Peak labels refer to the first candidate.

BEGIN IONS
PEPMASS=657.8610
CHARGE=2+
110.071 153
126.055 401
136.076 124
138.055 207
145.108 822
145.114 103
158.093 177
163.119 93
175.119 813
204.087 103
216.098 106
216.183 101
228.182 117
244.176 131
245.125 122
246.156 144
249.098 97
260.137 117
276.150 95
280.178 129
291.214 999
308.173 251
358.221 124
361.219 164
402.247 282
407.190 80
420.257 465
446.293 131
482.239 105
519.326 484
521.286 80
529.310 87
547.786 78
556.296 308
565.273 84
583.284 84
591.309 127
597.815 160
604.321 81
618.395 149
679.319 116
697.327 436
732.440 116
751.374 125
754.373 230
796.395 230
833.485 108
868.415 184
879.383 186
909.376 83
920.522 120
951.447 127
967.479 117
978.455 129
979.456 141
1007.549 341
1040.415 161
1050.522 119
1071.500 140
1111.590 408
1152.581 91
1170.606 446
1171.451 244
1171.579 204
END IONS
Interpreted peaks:
y1: 291.214
y2: 420.257
y3: 519.326
y4: 618.395
y5: 732.440
y6: 833.485
y7: 920.522
y8: 1007.549
b1: 308.173
b3: 482.239
b4: 583.284
b5: 697.327
b6: 796.395
y2-H2O: 402.247
b4-H2O: 565.273
b5-H2O: 679.319
a1: 280.178
immonium Y: 136.076
intact tag: 145.108
Candidates:
1. [+144.1021]-YSSTNVVEK[+144.1021] - 99%
Mods: an iTRAQ 4-plex tag on the N-terminus and an iTRAQ 4-plex tag on K9 | Formula: C52[13C]6H95N13[15N]2O19 | Calculated mass: 1313.7071 Da | Precursor mass error: +0.3 ppm | Intensity explained: 42% | Bond coverage: 8 of 8 | Residues whose order the peaks leave open: none

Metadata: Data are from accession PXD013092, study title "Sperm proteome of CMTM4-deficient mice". The analysed material came from Mus musculus. Recorded for this sample: material: sperm; itraq mix: Cmtm4 knockout and wild type. Protease: trypsin. Instrument for these spectra: Q Exactive.